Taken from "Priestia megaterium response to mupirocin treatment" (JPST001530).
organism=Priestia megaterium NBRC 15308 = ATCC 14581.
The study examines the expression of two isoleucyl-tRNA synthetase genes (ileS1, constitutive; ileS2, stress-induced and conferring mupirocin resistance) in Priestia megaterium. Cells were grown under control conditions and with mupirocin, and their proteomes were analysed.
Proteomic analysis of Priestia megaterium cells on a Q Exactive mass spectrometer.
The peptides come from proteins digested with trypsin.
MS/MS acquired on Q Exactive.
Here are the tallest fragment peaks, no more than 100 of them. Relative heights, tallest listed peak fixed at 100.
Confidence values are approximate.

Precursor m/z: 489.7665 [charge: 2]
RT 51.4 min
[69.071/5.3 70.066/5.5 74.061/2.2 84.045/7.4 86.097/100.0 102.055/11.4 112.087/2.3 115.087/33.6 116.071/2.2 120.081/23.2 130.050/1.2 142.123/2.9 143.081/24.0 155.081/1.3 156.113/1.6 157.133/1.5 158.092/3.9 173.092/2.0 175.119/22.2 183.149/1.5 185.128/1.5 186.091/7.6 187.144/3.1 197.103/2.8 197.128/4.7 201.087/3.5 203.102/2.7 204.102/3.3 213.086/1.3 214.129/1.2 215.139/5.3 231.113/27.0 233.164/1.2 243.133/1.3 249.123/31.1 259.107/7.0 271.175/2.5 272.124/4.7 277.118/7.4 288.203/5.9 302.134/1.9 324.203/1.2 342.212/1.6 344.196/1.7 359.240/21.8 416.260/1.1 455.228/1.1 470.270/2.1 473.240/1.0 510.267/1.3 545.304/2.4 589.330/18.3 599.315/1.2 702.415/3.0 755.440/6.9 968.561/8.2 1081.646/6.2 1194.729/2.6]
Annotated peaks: y1 +R (175.12), y2 +I (288.20), y3 +A (359.24), y5 +TE (589.33), y6 +I (702.42), b2 +EF (277.12), y1-NH3 (158.09), y2-NH3 (271.18), y3-NH3 (342.21), y4-H2O (470.27), b2-H2O (259.11), b4-H2O (473.24), a1 (102.06), a2 (249.12), int. AI-CO (157.13), int. EA-CO (173.09), int. AI (185.13), int. IT-CO (187.14), int. IT-H2O (197.13), int. EA (201.09), int. IT (215.14), int. TEA (302.13), Imm-T (74.06), Imm-E-H2O (84.05), Imm-L/I (86.10), Imm-R-NH3 (112.09), Imm-F (120.08)
Peptide call: EFITEAIR (prob. 99%)
Modifications: none | Theoretical neutral mass: 977.5182 Da | Cleavages seen: 5 of 7 | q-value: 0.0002
Further peaks fit a co-eluting peptide: AAELLGRPIEQLR (3+), giving b2 (143.08), b3 (272.12), y3 (416.26), y4 (545.30), y6 (755.44), y8 (968.56), y9 (1081.65), y10 (1194.73)